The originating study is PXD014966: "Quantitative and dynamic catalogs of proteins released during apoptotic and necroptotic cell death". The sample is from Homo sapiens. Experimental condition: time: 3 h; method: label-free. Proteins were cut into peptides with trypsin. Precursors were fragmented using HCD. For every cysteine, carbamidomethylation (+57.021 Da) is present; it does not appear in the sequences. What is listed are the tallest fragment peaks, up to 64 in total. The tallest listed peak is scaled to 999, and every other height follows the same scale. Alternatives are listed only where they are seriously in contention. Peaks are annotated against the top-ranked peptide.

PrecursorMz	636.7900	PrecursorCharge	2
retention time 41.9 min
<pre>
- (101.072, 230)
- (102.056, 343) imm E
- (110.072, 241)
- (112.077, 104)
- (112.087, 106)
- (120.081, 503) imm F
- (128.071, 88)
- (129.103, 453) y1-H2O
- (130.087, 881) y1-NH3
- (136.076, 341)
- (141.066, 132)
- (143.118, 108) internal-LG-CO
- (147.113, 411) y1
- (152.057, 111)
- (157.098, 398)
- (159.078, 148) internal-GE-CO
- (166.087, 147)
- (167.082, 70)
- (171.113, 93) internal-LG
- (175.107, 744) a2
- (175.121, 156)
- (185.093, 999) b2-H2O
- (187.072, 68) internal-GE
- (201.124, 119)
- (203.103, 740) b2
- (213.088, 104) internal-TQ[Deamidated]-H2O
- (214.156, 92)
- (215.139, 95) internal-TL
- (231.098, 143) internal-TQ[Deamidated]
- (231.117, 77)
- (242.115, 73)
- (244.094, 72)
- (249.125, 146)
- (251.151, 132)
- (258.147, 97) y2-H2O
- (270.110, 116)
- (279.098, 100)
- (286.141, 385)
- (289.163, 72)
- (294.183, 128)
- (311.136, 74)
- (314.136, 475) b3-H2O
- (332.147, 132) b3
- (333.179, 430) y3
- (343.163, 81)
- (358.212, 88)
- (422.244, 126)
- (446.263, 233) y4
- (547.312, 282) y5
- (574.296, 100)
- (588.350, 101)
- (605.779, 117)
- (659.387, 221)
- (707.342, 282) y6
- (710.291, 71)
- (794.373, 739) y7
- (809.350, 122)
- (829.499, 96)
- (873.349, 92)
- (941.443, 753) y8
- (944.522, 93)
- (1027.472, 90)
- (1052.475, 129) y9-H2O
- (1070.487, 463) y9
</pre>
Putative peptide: TTQ[Deamidated]FSCTLGEK (confidence 99%)
Modified residues: deamidation on Q3
Explained intensity: 66%
Bonds covered: 8 of 10
Measured neutral mass: 1271.565 Da
Residues whose order the peaks leave open: G9-E10